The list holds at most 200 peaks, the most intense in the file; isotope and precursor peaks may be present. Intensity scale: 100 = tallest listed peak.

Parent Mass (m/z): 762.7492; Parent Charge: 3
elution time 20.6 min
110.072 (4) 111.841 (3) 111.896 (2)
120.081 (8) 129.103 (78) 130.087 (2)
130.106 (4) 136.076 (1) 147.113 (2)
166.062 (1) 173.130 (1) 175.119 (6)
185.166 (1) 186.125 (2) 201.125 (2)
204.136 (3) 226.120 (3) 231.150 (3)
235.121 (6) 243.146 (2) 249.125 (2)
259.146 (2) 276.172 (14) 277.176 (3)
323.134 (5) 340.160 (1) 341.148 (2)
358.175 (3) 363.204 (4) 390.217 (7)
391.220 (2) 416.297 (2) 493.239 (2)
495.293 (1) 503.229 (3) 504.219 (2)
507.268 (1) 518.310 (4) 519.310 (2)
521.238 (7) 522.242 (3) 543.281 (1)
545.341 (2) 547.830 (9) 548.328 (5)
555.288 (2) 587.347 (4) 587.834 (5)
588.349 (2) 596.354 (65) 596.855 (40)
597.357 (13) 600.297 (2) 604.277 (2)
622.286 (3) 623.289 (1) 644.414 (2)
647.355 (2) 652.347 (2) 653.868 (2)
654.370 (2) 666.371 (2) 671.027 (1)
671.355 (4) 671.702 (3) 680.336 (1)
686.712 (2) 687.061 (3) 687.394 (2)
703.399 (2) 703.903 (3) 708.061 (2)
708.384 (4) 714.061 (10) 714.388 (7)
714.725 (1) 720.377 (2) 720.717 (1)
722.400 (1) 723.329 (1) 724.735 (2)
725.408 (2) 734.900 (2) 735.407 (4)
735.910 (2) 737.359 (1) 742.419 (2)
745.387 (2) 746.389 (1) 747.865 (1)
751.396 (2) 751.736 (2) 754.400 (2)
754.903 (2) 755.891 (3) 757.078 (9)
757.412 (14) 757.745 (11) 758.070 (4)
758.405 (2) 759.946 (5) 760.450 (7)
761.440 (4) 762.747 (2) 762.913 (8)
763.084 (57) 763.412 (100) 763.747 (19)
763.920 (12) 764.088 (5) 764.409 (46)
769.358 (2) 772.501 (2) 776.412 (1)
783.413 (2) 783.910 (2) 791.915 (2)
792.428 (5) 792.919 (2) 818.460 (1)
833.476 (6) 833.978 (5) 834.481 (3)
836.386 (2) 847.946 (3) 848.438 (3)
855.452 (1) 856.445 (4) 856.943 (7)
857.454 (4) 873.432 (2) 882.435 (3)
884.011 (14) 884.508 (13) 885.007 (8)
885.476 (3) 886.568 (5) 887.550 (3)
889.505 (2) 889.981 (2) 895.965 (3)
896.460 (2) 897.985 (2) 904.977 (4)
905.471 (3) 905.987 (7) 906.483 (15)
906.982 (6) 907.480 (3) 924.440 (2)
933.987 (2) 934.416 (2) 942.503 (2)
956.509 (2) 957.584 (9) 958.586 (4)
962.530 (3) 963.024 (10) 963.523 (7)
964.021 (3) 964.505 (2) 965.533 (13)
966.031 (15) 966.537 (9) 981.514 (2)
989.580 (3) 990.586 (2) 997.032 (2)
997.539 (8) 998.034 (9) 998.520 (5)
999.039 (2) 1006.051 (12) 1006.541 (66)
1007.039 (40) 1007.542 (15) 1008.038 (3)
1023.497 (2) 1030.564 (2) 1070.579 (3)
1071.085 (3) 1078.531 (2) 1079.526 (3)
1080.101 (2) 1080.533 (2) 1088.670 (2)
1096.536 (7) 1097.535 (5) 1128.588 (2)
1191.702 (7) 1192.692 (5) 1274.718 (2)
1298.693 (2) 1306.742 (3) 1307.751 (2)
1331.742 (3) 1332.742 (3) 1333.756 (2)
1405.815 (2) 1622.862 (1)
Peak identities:
147.113  y1 +K
204.136  y2 +G
390.217  y3 +W
518.310  y4 +K
647.355  y5 +E
760.450  y6 +L
989.580  y8 +TK
495.293  y8++
1088.670  y9 +V
1274.718  y11 +GE
1331.742  y12 +G
666.371  y12++
734.900  y13++ +H
791.915  y14++ +N
856.445  y15++ +E
905.987  y16++ +V
962.530  y17++ +L
1006.051  y18++ +S
671.027  y18+++
276.172  b2 +FK
363.204  b3 +S
818.460  b7
1070.579  b19++
129.103  y1-H2O
130.087  y1-NH3
186.125  y2-H2O
742.419  y6-H2O
783.413  y14-NH3++
847.946  y15-NH3++
997.032  y18-H2O++
997.539  y18-NH3++
259.146  b2-NH3
1622.862  b15-NH3
757.078  precursor-NH3+++
762.747  precursor+++
110.072  imm(H)
120.081  imm(F)
130.106  y1-H2O M+1
277.176  b2 M+1
391.220  y3 M+1
519.310  y4 M+1
757.412  precursor-NH3+++ M+1
757.745  precursor-NH3+++ M+2
783.910  y14-NH3++ M+1
856.943  y15++ M+1
990.586  y8 M+1
998.034  y18-NH3++ M+1
1071.085  b19++ M+1
1332.742  y12 M+1
1333.756  y12 M+2
Possible sequences:
#1 FKSLVENHGGEVTKLEKWGK: 99%
Modifications: none
Error: +3.9 ppm
Matched intensity: 22%
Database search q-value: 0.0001
From protein: Small ribosomal subunit protein bS6 (rpsF, A0A1M6D3X8)
Location: 26-45
Measured neutral mass: 2285.226 Da
Stretches of unproven order: F1-K2, G10-E11, T13-K14

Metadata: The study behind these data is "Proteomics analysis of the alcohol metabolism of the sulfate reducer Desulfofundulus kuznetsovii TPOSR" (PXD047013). Organism of origin: Desulfofundulus sp. TPOSR. Experimental condition: strain: TPOSR (DSM 110707); genome: GCF_011393055.1; material: cells; treatment: lactate (20 mM) as electron donor; time: mid-exponential phase. Proteins were subjected to digestion with trypsin. Precursors were fragmented using HCD; instrument: Orbitrap Exploris 480.